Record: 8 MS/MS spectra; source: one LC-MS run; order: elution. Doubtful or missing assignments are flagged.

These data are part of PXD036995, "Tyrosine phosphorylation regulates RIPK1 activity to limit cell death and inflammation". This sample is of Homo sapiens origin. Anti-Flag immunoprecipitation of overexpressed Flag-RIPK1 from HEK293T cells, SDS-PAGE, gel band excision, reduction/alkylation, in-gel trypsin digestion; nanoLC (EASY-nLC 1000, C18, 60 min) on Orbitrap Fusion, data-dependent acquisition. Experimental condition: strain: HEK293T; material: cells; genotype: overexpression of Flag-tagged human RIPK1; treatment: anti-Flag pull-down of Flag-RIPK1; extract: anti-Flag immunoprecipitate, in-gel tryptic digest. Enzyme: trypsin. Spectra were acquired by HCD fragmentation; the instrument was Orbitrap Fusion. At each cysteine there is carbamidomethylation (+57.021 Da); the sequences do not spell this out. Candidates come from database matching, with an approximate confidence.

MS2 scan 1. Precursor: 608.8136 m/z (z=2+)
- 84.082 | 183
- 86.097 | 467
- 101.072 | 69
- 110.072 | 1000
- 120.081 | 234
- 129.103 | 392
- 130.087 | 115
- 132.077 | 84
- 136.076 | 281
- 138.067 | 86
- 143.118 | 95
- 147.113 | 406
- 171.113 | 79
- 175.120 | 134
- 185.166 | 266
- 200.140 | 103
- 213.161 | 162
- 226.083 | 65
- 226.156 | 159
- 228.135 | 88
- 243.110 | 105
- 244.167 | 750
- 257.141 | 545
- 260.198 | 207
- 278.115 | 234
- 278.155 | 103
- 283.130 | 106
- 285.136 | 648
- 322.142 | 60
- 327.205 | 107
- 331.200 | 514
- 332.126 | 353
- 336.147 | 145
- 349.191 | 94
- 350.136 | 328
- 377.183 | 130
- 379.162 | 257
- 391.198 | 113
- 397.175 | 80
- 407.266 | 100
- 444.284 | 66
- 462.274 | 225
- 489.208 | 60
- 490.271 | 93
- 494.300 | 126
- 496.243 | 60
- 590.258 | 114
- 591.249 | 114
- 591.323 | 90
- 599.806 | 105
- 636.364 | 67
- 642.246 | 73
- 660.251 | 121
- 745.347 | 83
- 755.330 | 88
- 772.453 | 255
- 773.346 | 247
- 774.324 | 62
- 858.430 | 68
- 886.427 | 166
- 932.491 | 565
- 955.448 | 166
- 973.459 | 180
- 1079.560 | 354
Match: GINGGPSRM[Oxidation]SPK - 0.85
Annotated peaks: {"84.082": "immonium K-NH3", "86.097": "immonium L/I", "129.103": "y(1)-H2O", "130.087": "y(1)-NH3", "143.118": "a(2)", "147.113": "y(1)", "171.113": "b(2)", "226.156": "y(2)-H2O", "244.167": "y(2)", "331.200": "y(3)", "599.806": "precursor-H2O++", "858.430": "y(8)-NH3", "886.427": "b(9)", "955.448": "b(10)-H2O", "973.459": "b(10)"}

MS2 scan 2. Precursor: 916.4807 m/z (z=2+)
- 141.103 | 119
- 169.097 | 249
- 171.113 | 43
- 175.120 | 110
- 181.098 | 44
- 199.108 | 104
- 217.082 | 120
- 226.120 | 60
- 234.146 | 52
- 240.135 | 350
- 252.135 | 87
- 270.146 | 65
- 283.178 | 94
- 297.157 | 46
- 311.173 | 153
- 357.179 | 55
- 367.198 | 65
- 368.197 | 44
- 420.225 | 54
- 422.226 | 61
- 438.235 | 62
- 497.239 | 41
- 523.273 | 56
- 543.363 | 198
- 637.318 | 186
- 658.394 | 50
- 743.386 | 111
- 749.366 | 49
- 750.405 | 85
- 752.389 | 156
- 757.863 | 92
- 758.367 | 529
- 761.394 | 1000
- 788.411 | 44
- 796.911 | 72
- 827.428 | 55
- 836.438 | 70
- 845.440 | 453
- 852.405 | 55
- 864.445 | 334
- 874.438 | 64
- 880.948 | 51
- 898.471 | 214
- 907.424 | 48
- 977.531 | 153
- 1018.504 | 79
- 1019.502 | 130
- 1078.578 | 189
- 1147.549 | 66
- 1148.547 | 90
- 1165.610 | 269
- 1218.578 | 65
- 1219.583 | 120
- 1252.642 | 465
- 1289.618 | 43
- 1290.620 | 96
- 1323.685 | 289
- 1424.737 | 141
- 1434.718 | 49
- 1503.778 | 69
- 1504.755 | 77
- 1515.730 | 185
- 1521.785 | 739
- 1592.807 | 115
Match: AAPAPTASSTININTSTSK - 0.99
Annotated peaks: {"141.103": "internal AP-CO", "169.097": "internal AP", "171.113": "internal PT-CO", "181.098": "internal PT-H2O", "199.108": "internal PT", "234.146": "y(2)", "240.135": "b(3)", "252.135": "internal APT-H2O", "270.146": "internal APT", "283.178": "a(4)", "311.173": "b(4)", "357.179": "internal PTAS", "367.198": "internal PAPT", "422.226": "y(4)", "438.235": "internal PAPTA", "523.273": "y(5)", "637.318": "y(6)", "750.405": "y(7)", "752.389": "y(15)-H2O++", "761.394": "y(15)++", "796.911": "y(16)++", "836.438": "y(17)-H2O++", "845.440": "y(17)++", "864.445": "y(8)", "977.531": "y(9)", "1078.578": "y(10)", "1165.610": "y(11)", "1252.642": "y(12)", "1323.685": "y(13)", "1424.737": "y(14)", "1503.778": "y(15)-H2O", "1504.755": "y(15)-NH3", "1521.785": "y(15)", "1592.807": "y(16)"}

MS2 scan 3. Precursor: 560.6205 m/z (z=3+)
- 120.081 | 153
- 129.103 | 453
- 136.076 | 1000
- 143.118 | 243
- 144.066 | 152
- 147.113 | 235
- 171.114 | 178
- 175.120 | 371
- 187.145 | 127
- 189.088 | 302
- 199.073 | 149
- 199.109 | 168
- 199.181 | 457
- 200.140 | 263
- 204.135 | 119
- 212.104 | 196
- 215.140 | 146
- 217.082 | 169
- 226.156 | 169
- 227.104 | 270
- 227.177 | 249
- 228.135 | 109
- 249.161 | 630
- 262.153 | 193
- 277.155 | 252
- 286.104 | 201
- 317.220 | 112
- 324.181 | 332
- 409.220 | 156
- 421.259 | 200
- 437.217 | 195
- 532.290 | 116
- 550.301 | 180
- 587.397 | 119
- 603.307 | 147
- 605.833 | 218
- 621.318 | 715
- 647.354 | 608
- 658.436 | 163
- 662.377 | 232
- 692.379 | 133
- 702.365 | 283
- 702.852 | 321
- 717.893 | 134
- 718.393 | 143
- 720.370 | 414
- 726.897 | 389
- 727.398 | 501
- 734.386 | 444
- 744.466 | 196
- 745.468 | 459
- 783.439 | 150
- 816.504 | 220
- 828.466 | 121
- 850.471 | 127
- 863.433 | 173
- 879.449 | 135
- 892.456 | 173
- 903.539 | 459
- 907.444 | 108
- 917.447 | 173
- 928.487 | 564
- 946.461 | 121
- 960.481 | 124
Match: AVEHPSVPESPEFVR - 0.99
Annotated peaks: {"120.081": "immonium F", "143.118": "a(2)", "171.114": "b(2)", "175.120": "y(1)", "324.181": "y(5)++", "409.220": "b(8)++", "421.259": "y(3)", "437.217": "b(4)", "532.290": "y(4)-H2O", "550.301": "y(4)", "647.354": "y(5)", "692.379": "a(7)", "702.365": "b(7)-H2O", "720.370": "b(7)", "734.386": "y(6)", "863.433": "y(7)", "946.461": "b(9)", "960.481": "y(8)"}

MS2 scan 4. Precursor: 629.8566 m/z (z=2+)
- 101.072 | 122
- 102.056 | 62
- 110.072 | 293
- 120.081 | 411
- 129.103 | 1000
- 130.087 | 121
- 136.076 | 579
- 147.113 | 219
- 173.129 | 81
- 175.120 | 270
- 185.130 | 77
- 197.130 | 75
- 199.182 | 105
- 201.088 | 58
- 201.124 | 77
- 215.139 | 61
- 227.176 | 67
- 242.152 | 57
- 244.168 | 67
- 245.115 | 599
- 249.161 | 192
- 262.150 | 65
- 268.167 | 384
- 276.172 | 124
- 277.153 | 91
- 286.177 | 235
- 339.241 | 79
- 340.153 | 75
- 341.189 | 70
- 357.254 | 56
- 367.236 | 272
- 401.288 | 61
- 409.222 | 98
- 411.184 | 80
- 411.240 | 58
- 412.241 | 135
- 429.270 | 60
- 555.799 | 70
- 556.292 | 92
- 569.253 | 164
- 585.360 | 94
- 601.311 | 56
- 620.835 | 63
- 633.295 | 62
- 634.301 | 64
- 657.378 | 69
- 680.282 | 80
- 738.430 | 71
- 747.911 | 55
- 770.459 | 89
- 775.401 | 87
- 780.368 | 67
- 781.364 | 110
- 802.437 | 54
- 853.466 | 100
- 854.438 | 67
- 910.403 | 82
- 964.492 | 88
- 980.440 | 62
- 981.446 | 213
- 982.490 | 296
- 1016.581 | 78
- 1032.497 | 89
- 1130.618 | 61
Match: KNTLLQDLADK - 0.90
Annotated peaks: {"101.072": "immonium Q", "129.103": "y(1)-H2O", "130.087": "y(1)-NH3", "147.113": "y(1)", "245.115": "y(2)-NH3", "802.437": "y(7)", "1016.581": "y(9)", "1130.618": "y(10)"}

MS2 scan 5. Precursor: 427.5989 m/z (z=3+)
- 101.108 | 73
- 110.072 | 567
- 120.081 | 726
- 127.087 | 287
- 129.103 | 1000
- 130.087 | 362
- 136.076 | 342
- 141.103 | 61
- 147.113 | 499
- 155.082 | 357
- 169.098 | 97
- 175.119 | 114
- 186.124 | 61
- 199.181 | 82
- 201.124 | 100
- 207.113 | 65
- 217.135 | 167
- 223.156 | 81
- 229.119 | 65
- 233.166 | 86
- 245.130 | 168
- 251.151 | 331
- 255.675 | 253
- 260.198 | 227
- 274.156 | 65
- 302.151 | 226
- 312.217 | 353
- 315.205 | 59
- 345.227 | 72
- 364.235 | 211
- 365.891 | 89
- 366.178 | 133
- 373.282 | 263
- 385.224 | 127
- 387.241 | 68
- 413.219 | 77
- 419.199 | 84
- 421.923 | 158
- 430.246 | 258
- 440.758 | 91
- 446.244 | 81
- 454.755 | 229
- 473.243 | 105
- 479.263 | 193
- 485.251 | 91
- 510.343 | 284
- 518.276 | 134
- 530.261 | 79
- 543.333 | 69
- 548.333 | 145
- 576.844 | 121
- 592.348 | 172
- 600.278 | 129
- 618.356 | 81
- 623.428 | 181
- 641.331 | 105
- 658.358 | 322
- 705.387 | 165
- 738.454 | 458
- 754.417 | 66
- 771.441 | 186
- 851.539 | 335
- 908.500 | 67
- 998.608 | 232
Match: LKKLCQHIIK - 0.70
Annotated peaks: {"101.108": "immonium K", "110.072": "immonium H", "129.103": "y(1)-H2O", "130.087": "y(1)-NH3", "147.113": "y(1)", "255.675": "y(4)++", "260.198": "y(2)", "364.235": "internal HII", "373.282": "y(3)", "421.923": "precursor-NH3+++", "446.244": "b(7)-NH3++", "510.343": "y(4)"}

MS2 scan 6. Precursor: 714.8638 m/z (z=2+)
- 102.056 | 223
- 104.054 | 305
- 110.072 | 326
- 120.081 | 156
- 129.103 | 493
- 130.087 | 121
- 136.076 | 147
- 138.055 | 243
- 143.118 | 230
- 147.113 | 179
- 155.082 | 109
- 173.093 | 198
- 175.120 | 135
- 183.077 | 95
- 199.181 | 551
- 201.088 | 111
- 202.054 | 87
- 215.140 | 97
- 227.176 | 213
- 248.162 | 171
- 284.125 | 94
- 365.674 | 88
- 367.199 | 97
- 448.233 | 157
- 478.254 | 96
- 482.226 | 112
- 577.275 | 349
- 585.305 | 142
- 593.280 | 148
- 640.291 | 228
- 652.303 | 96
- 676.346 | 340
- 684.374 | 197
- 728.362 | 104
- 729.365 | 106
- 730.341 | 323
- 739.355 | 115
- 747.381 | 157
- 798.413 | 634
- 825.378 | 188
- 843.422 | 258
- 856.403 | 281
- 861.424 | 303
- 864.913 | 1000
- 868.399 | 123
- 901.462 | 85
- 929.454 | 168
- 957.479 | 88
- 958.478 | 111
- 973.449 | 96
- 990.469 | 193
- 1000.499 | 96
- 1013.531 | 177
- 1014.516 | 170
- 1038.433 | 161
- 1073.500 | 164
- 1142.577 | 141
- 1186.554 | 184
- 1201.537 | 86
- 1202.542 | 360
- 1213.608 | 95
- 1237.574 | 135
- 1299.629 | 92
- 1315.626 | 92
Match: unassigned
A peptide near this m/z would explain some peaks: ERVEAVNMAEGIIHDTETK, charge 3, m/z 714.69; its peaks: y(1) 147.113, y(2) 248.162, y(4) 478.254, y(5) 593.280, y(6) 730.341, b(7) 798.413, y(7) 843.422, b(8) 929.454, y(9) 1013.531, b(11) 1186.554, y(11) 1213.608, b(12) 1299.629

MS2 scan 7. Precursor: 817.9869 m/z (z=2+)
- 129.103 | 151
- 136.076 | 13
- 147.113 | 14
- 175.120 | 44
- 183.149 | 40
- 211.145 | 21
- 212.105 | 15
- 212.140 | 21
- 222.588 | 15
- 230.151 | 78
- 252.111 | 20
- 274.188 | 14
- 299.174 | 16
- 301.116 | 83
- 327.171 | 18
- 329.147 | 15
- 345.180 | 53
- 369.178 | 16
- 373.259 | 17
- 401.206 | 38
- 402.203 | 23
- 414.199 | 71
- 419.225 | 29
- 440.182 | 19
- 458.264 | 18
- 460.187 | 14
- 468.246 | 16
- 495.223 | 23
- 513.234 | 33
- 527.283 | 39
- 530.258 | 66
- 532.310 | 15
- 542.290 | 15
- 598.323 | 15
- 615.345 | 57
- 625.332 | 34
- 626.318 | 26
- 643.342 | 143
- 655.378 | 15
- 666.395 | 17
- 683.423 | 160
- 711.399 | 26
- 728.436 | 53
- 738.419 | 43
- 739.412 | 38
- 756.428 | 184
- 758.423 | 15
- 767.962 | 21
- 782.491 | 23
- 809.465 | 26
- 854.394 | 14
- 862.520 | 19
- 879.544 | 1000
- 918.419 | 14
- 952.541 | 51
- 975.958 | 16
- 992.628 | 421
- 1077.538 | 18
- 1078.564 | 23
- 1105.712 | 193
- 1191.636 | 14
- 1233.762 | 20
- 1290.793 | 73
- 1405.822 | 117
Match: TKDGQILPVPNVVVR - 0.99
Annotated peaks: {"175.120": "y(1)", "183.149": "internal LP-CO", "211.145": "internal LP", "212.105": "internal PN", "212.140": "b(2)-H2O", "230.151": "b(2)", "274.188": "y(2)", "299.174": "internal GQI", "301.116": "internal DGQ", "327.171": "b(3)-H2O", "345.180": "b(3)", "373.259": "y(3)", "402.203": "b(4)", "414.199": "internal DGQI", "513.234": "b(5)-NH3", "530.258": "b(5)", "615.345": "a(6)", "625.332": "b(6)-H2O", "626.318": "b(6)-NH3", "643.342": "b(6)", "666.395": "y(6)-NH3", "683.423": "y(6)", "728.436": "a(7)", "738.419": "b(7)-H2O", "756.428": "b(7)", "782.491": "y(7)", "809.465": "precursor-NH3++", "862.520": "y(8)-NH3", "879.544": "y(8)", "952.541": "b(9)", "992.628": "y(9)", "1105.712": "y(10)", "1233.762": "y(11)", "1290.793": "y(12)", "1405.822": "y(13)"}

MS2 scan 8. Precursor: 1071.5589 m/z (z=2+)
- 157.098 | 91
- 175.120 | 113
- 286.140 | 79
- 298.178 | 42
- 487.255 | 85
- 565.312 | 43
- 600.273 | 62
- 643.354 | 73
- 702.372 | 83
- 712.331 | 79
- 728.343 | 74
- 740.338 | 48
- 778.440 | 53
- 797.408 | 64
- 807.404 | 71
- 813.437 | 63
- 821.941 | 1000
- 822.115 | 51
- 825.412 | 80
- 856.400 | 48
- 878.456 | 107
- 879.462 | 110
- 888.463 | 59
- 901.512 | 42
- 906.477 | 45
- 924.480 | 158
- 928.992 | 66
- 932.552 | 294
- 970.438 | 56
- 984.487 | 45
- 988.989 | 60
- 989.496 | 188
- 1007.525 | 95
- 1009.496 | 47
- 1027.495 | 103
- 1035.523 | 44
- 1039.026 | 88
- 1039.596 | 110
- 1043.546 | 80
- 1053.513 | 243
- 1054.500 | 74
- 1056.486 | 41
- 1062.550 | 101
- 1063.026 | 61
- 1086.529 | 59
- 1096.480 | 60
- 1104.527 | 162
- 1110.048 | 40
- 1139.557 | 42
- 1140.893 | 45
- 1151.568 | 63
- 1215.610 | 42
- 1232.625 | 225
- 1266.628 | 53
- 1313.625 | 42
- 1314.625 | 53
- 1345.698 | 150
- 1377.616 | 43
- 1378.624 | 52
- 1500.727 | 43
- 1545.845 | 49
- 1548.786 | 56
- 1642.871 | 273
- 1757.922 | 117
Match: GVEVDPSLIKDTWHQVYR - 0.99
Annotated peaks: {"157.098": "b(2)", "175.120": "y(1)", "286.140": "b(3)", "298.178": "internal PSL", "565.312": "y(4)", "702.372": "y(5)", "797.408": "b(8)", "813.437": "y(13)-NH3++", "821.941": "y(13)++", "879.462": "y(14)++", "888.463": "y(6)", "928.992": "y(15)++", "984.487": "b(17)++", "989.496": "y(7)", "1062.550": "precursor-H2O++", "1086.529": "y(8)-H2O", "1104.527": "y(8)", "1215.610": "y(9)-NH3", "1232.625": "y(9)", "1345.698": "y(10)", "1545.845": "y(12)", "1642.871": "y(13)", "1757.922": "y(14)"}